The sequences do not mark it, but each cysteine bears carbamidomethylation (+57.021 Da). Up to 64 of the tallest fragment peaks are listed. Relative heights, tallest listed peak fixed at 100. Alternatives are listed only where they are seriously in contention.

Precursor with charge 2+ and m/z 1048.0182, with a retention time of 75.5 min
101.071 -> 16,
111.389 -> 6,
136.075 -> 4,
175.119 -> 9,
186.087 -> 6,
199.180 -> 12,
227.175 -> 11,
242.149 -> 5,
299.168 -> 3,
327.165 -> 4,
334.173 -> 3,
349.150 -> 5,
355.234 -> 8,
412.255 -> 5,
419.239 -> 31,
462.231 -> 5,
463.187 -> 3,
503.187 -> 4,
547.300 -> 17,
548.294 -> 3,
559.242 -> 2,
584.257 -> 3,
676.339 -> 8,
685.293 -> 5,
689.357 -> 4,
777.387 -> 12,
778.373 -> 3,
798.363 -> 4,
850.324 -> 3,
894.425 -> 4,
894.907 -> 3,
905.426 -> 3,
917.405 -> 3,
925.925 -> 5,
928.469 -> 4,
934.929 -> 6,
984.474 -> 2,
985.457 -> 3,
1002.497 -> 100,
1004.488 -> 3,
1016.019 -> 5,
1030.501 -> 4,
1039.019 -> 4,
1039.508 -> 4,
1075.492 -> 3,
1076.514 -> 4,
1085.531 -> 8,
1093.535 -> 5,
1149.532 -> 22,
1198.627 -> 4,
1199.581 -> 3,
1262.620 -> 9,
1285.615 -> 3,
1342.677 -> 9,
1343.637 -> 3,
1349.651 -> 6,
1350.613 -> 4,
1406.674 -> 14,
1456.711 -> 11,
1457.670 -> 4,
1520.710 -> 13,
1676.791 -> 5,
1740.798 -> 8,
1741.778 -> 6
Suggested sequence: ILQGYNGSLM(+15.99)PQTEQPFR
Est. probability: 99%
Formula: C92H143N25O29S
Theoretical neutral mass: 2094.0204 Da
Precursor error: +0.7 ppm
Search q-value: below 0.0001
Taxon: Marchantia polymorpha
Precursor neutral mass: 2094.022 Da
Ion assignments:
m/z 101.071: imm(Q)
m/z 136.075: imm(Y)
m/z 175.119: y1
m/z 186.087: int. QG
m/z 199.180: a2
m/z 227.175: b2
m/z 242.149: int. LQ
m/z 327.165: int. PQT
m/z 349.150: int. QGY
m/z 355.234: b3
m/z 412.255: b4
m/z 419.239: y3
m/z 462.231: int. LQGY
m/z 547.300: y4
m/z 676.339: y5
m/z 689.357: b6
m/z 777.387: y6
m/z 925.925: y16-H2O++
m/z 934.929: y16++
m/z 1002.497: y8
m/z 1016.019: precursor-CH4SO++
m/z 1039.019: precursor-H2O++
m/z 1039.508: precursor-NH3++
m/z 1076.514: b10-NH3
m/z 1085.531: y9-CH4SO
m/z 1093.535: b10
m/z 1149.532: y9
m/z 1198.627: y10-CH4SO
m/z 1262.620: y10
m/z 1342.677: y12-CH4SO
m/z 1349.651: y11
m/z 1406.674: y12
m/z 1456.711: y13-CH4SO
m/z 1520.710: y13
m/z 1676.791: b15
m/z 1740.798: y15

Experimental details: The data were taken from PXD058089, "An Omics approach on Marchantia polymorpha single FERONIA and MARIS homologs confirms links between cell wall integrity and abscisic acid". Sample origin: Marchantia polymorpha. Recorded for this sample: run type: fraction series; material: thallus with rhizoids; pooled conditions: Tak-1, Tak-2, Mpfer-1, Mpmri-1; extract: strong cation exchange fractionation; fraction: SCX fraction 8. The enzyme used for digestion was trypsin. Spectra from Q Exactive Plus, fragmentation method HCD.